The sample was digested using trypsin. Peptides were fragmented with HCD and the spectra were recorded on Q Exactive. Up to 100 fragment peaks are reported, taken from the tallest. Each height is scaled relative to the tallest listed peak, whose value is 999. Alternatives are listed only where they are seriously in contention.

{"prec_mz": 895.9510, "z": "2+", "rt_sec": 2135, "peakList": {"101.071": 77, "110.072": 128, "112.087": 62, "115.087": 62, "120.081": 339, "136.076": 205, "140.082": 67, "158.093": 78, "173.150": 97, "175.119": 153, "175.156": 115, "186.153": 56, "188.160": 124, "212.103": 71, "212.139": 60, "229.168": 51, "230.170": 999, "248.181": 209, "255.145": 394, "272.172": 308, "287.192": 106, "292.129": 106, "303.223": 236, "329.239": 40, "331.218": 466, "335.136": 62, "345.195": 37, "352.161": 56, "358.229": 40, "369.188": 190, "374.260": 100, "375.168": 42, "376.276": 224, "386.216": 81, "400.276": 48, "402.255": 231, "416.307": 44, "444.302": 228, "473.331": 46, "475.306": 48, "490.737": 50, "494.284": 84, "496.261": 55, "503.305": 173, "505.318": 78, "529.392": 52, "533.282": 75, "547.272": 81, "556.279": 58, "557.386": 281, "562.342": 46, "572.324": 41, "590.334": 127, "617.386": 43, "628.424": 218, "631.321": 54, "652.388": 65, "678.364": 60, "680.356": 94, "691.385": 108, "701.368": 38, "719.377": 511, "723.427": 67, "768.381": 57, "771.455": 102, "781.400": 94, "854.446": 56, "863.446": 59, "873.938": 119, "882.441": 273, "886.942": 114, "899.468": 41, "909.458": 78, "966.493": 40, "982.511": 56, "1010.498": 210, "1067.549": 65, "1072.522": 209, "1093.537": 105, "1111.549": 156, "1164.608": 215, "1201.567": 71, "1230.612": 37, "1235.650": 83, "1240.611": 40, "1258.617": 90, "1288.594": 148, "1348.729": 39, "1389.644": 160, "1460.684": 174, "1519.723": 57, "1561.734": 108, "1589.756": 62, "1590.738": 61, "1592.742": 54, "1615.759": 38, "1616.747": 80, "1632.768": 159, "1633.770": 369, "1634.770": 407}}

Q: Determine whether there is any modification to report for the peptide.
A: Yes. What should be reported: a TMT 6/10/11-plex tag on the N-terminus.

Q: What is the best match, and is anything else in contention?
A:
* [TMT6plex]-TATSEYQTFFNPR | 0.99

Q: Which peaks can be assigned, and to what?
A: y1 (175.119) | y2 (272.172) | y3 (386.216) | y4 (533.282) | y5 (680.356) | y6 (781.400) | y7 (909.458) | y8 (1072.522) | y9 (1201.567) | y10 (1288.594) | y11 (1389.644) | y12 (1460.684) | b1 (331.218) | b2 (402.255) | b3 (503.305) | b4 (590.334) | b5 (719.377) | b6 (882.441) | b7 (1010.498) | b8 (1111.549) | b9 (1258.617) | b11 (1519.723) | y1-NH3 (158.093) | y2-NH3 (255.145) | y3-NH3 (369.188) | b4-H2O (572.324) | b5-H2O (701.368) | b8-H2O (1093.537) | b9-H2O (1240.611) | a1 (303.223) | a2 (374.260) | a3 (475.306) | a4 (562.342) | a5 (691.385) | a6 (854.446) | a7 (982.511) | prec-H2O²⁺ (886.942) | int(NP) (212.103) | int(YQ) (292.129) | immonium Q (101.071) | immonium R-NH3 (112.087) | immonium F (120.081) | immonium Y (136.076) | whole tag (230.170)

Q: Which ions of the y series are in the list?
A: y1, y2, y3, y4, y5, y6, y7, y8, y9, y10, y11 and y12.

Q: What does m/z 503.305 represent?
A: The ion observed at m/z 503.305 is b3. It represents the first 3 residues (TAT), charge 1+.